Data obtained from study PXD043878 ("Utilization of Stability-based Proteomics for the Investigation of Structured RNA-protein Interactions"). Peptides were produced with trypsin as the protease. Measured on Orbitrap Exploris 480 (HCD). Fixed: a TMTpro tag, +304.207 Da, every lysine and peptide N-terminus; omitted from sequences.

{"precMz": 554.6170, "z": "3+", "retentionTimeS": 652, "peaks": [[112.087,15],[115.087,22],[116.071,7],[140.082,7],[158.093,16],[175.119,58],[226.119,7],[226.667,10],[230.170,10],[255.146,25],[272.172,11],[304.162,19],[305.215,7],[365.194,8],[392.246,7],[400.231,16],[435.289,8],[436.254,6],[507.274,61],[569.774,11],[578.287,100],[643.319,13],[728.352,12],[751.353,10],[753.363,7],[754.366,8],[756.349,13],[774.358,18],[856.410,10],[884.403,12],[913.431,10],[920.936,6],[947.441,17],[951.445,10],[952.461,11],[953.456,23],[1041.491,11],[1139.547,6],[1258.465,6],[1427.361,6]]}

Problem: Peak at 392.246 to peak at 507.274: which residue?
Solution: They sit 115.028 apart, and that matches aspartate (D) (residue mass 115.027).

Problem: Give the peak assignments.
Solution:
R-NH3 immonium 112.087
y1-NH3 158.093
y1 175.119
PQ internal 226.119
y2-NH3 255.146
y2 272.172
whole tag 305.215
b1 392.246
y3 400.231
b2 507.274
y9-NH3^2 569.774
y9^2 578.287
y5 643.319
y6-H2O 756.349
y6 774.358
y7-NH3 913.431
y8-NH3 1041.491

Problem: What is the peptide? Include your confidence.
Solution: SDPQRMNEQPR
Estimated confidence: confident, 99%

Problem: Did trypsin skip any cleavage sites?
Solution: The sequence shows 1: after R5.